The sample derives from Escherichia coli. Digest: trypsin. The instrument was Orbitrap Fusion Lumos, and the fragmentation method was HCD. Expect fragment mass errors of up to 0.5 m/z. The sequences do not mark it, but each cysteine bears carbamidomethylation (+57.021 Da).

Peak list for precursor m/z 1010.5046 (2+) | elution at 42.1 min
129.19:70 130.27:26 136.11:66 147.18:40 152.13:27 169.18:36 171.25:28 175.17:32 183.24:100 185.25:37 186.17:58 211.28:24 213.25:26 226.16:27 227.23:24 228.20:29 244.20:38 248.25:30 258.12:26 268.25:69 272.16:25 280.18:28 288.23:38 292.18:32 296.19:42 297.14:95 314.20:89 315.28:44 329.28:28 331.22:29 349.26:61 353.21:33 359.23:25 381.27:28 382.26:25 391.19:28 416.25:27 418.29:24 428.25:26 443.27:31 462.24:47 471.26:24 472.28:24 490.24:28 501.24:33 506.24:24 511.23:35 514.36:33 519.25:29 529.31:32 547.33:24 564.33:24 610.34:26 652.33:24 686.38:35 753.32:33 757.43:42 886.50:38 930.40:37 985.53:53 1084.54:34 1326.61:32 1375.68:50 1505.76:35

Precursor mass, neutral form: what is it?
That works out to 2018.995 Da: (m/z − 1.00728) × 2.

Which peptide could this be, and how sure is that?
QGQPIGLGEASNDTW[Trp->Kynurenin]ITTK
ID confidence: 90%

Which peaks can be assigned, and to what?
y1-H2O at 129.19 | y1 at 147.18 | b2-NH3 at 169.18 | b2 at 186.17 | y2 at 248.25 | b3-H2O at 296.19 | b3-NH3 at 297.14 | b3 at 314.20 | y3-H2O at 331.22 | y3 at 349.26 | y4 at 462.24 | b5-H2O at 506.24 | b6-NH3 at 564.33 | y5 at 652.33 | y6 at 753.32 | y12 at 1326.61

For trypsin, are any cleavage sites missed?
Zero.

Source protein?
Outer membrane lipoprotein DolP (dolP, P64598), residues 113 to 131.

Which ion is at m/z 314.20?
You are looking at b3 at m/z 314.20, which corresponds to the first 3 residues (QGQ), charge 1+.

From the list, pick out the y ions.
y1, y2, y3, y4, y5, y6 and y12.